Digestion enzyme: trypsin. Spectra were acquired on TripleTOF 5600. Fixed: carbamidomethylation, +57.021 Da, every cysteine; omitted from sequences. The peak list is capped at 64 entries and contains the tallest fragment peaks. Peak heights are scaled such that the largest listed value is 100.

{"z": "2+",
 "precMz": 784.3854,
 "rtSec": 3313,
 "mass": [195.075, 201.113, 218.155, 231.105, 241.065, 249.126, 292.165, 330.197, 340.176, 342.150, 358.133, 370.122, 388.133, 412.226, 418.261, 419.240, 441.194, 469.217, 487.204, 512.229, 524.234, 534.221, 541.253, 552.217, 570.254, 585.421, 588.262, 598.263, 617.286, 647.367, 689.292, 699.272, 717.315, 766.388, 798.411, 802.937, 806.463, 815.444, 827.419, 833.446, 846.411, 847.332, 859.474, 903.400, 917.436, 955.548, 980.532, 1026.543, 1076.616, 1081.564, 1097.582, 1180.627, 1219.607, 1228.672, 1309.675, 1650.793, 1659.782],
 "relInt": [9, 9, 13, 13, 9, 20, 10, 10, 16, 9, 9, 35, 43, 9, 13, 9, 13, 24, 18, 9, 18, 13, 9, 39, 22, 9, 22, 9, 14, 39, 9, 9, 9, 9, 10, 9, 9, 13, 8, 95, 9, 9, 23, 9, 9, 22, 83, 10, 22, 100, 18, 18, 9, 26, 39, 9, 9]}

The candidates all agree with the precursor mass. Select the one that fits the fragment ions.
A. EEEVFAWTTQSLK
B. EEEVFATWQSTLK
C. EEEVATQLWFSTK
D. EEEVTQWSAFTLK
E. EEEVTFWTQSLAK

The answer is EEEVTFWTQSLAK, option E. b and y ions matched: 5 for A, 5 for B, 5 for C, 7 for D and 10 for E.

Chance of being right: 0.99
Labelled peaks:
- 370.122: b3-H2O+
- 388.133: b3+
- 418.261: y4+
- 487.204: b4+
- 588.262: b5+
- 647.367: y6+
- 717.315: b6-H2O+
- 815.444: y7-H2O+
- 833.446: y7+
- 903.400: b7-H2O+
- 980.532: y8+
- 1081.564: y9+
- 1180.627: y10+
- 1309.675: y11+